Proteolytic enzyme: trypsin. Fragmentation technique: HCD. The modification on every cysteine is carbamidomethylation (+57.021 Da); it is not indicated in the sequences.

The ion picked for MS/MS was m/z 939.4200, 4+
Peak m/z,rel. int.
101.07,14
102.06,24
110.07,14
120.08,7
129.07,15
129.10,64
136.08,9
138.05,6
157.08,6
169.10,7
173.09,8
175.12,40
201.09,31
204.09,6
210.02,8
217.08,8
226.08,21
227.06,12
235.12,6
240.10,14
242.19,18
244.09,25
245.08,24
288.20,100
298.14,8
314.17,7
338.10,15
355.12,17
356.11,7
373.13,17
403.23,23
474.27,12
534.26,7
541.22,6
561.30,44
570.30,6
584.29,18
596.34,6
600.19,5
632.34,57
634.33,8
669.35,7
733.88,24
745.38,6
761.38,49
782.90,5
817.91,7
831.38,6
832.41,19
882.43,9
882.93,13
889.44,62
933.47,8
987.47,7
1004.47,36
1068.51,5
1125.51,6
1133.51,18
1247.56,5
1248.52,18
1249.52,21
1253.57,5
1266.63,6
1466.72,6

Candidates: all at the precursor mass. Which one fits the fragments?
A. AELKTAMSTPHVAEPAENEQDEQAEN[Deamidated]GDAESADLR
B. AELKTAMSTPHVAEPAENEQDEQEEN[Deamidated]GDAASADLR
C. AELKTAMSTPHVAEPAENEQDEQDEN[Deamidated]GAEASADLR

(C)

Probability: 99%
Matched peaks: 175.12 [y1], 288.20 [y2], 403.23 [y3], 474.27 [y4], 561.30 [y5], 632.34 [y6], 761.38 [y7], 889.44 [y9], 1004.47 [y10], 1133.51 [y11], 1248.52 [y12], 201.09 [b2], 314.17 [b3], 745.38 [b7], 933.47 [b9], 584.29 [b11^2], 669.35 [b13^2], 1466.72 [b14], 733.88 [b14^2], 817.91 [b16^2], 882.43 [b17^2], 1125.51 [b21^2], 596.34 [b6-18], 173.09 [a2], 129.07 [int GA], 169.10 [int PA], 217.08 [int DE-28], 226.08 [int EN-18], 227.06 [int DE-18], 235.12 [int PH], 242.19 [int LK], 244.09 [int EN], 245.08 [int DE], 298.14 [int AEP], 355.12 [int ENE-18], 373.13 [int ENE], 534.26 [int PHVAE], 541.22 [int PAENE], 101.07 [imm Q], 102.06 [imm E], 110.07 [imm H], 882.93 [b17^2 13C], 1249.52 [y12 13C]